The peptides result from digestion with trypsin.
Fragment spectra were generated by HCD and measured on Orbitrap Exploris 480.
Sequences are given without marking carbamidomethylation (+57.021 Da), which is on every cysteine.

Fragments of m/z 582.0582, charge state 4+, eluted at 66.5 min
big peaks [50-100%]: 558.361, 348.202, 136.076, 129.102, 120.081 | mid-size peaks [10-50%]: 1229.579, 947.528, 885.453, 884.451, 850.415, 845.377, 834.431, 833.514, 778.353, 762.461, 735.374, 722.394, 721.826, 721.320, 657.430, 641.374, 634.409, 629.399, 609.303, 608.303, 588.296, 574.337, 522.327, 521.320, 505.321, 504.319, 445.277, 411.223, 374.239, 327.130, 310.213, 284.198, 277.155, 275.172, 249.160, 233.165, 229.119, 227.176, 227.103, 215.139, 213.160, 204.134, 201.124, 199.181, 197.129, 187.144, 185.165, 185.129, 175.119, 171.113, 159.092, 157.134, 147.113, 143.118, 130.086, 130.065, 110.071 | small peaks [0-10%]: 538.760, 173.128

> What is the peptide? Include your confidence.
ILTFMDHHYAPDNLVIAVAGK
Conf.: confident
Also possible: nothing close

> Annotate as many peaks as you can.
147.11 [y1], 204.13 [y2], 275.17 [y3], 374.24 [y4], 445.28 [y5], 558.36 [y6], 657.43 [y7], 227.18 [b2], 1229.58 [b10], 778.35 [b13²⁺], 129.10 [y1-H2O], 130.09 [y1-NH3], 310.21 [b3-H2O], 199.18 [a2], 284.20 [internal-VIA], 327.13 [internal-PDN], 110.07 [imm(H)], 120.08 [imm(F)], 136.08 [imm(Y)]